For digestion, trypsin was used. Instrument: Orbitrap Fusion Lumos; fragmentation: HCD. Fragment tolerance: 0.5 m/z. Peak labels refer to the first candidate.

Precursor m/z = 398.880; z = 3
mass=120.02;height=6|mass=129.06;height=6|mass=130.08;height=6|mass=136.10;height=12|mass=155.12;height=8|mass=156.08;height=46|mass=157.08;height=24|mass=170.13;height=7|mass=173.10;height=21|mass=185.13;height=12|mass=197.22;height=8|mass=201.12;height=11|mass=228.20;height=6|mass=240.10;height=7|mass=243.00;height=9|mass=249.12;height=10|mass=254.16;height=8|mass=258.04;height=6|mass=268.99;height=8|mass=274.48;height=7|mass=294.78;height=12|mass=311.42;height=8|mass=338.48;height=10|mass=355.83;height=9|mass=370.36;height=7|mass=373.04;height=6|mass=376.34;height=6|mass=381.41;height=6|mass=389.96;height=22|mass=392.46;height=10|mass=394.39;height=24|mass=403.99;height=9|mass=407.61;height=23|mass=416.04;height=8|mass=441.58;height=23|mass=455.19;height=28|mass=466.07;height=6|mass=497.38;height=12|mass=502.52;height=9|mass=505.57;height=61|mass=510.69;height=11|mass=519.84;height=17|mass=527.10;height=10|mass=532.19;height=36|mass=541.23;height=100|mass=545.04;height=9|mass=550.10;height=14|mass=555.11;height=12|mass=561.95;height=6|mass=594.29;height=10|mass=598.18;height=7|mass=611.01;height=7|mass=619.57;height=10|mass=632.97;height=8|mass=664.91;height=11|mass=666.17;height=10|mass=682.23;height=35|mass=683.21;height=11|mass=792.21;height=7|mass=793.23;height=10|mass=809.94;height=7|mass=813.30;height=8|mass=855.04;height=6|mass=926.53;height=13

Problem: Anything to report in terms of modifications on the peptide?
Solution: No modifications to list.

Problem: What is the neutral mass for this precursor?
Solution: 1193.618 Da. Working: subtract the proton mass 1.00728 from the m/z, then multiply by 3.

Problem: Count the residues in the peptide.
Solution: It contains 10 residues.

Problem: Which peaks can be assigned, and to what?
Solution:
* 156.08 = y1
* 416.04 = y3
* 545.04 = y4
* 682.23 = y5
* 505.57 = y8²⁺
* 541.23 = y9²⁺
* 185.13 = b2
* 926.53 = b8
* 532.19 = y9-H2O²⁺
* 258.04 = a3
* 120.02 = imm. F
* 683.21 = y5+i

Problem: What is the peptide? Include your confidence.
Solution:
- IATVQHEFLH (confidence 99%)

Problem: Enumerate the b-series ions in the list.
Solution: b2 and b8.

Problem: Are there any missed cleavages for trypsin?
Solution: Zero.